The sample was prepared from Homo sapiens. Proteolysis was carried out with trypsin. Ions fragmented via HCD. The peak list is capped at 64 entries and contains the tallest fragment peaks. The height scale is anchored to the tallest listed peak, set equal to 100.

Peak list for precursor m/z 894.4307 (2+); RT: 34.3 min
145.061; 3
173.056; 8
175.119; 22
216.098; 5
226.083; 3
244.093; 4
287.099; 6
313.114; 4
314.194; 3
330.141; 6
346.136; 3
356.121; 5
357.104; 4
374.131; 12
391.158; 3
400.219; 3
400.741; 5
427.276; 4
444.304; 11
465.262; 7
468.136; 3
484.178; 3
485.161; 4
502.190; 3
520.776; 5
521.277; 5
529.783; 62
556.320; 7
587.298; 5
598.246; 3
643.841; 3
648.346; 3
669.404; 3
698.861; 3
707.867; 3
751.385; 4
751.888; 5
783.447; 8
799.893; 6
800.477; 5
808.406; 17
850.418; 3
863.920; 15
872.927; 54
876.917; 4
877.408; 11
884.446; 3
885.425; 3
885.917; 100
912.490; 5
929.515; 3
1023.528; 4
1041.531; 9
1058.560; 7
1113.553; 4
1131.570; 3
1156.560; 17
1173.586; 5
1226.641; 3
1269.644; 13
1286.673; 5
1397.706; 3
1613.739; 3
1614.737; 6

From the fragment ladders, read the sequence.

The precursor has m/z 894.4307 and charge 2+, which gives a neutral mass of 1786.847 Da.

y ions, from the C-terminus, starting at water plus a proton (19.018):
y1 175.119: +156.101 = R
y3 444.304: +269.185 = perhaps L/I + R (order unknown)
y? 800.477: +356.173 = an unread stretch
y? 929.515: +129.038 = E
y? 1058.560: +129.045 = E
y? 1173.586: +115.026 = D
y? 1286.673: +113.087 = L/I
From: last y ion; to: whole peptide (MH+); difference: 501.18 = an unread stretch

b ions, from the N-terminus, starting at a proton (1.007):
b? 173.056: +172.049 = perhaps D + G (order unknown)
b? 287.099: +114.043 = N
b? 374.131: +87.032 = S
b? 502.190: +128.059 = Q
b? 1613.739: +1111.549 = an unread stretch
Step from the last b ion to MH+ less water: 156.10 = R

What the steps support is <gap 172.049>NSQLDEE<gap 356.173><gap 269.185>R; they leave the rest open. Read L as L or I.

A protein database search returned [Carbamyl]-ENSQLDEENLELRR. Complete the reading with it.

172.049 Da is [Carbamyl]-E, whose residues add up to 172.048.
356.173 Da is NLE, whose residues add up to 356.170.
269.185 Da is LR, whose residues add up to 269.185.
The whole peptide comes to 1786.845 Da, against 1786.847 measured.

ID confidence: almost certain
Marked peaks:
145.06  a1+
173.06  b1+
175.12  y1+
216.10  int. SQ
226.08  int. EN-H2O
244.09  int. EN
287.10  b2+
314.19  y2-NH3+
330.14  int. NSQ
346.14  a3+
356.12  b3-H2O+
357.10  b3-NH3+
374.13  b3+
427.28  y3-NH3+
444.30  y3+
465.26  y7++
484.18  b4-H2O+
485.16  b4-NH3+
502.19  b4+
520.78  y8-H2O++
521.28  y8-H2O++ iso1
529.78  y8++
556.32  y4-NH3+
587.30  y9++
598.25  b5-NH3+
643.84  y10++
669.40  y5-NH3+
698.86  y11-H2O++
707.87  y11++
751.39  y12++
751.89  y12++ iso1
783.45  y6-NH3+
799.89  y13-NH3++
800.48  y6+
808.41  y13++
885.43  precursor-H2O++
885.92  precursor-NH3++
912.49  y7-NH3+
929.52  y7+
1041.53  y8-NH3+
1058.56  y8+
1156.56  y9-NH3+
1173.59  y9+
1269.64  y10-NH3+
1286.67  y10+
1397.71  y11-NH3+
1613.74  b13+